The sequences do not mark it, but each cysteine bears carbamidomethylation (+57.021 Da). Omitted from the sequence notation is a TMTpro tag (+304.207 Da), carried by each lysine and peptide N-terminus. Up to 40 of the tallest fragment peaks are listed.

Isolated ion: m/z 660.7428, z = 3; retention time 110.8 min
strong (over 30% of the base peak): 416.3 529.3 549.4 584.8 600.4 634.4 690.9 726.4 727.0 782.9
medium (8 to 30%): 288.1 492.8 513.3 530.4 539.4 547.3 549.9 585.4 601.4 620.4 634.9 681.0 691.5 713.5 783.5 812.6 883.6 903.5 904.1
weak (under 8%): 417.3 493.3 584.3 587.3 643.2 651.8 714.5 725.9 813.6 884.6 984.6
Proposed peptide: SDLPPLGIAVLALQLR (almost certain, 99%)
Modifications: only the fixed ones
Molecular formula: C85[13C]7H159N21[15N]2O24
Intensity explained: 75%
Cleavages seen: 10 of 15
Species: Streptomyces formicae
Measured neutral mass: 1979.207 Da
Ions assigned:
288.1: y2 +LR
416.3: y3 +Q
529.3: y4 +L
600.4: y5 +A
713.5: y6 +L
812.6: y7 +V
883.6: y8 +A
681.0: y13(2+)
620.4: b3 +SDL
984.6: b7
492.8: b7(2+)
549.4: b8(2+) +I
584.8: b9(2+) +A
634.4: b10(2+) +V
690.9: b11(2+) +L
726.4: b12(2+) +A
782.9: b13(2+) +L
903.5: b15(2+) +QL
417.3: y3 isotope
530.4: y4 isotope
601.4: y5 isotope
714.5: y6 isotope
813.6: y7 isotope
884.6: y8 isotope

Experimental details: The sample was taken from Streptomyces formicae. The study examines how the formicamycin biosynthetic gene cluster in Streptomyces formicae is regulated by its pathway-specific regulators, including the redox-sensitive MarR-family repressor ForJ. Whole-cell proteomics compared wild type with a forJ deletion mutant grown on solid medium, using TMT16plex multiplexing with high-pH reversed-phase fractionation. Sample details: material: whole-cell biomass; medium: SFM agar; time: 5 days growth. The proteins had been digested by trypsin. MS/MS on Orbitrap Eclipse, fragmentation by CID. Fragment masses are of low resolution, good to about 0.5 m/z.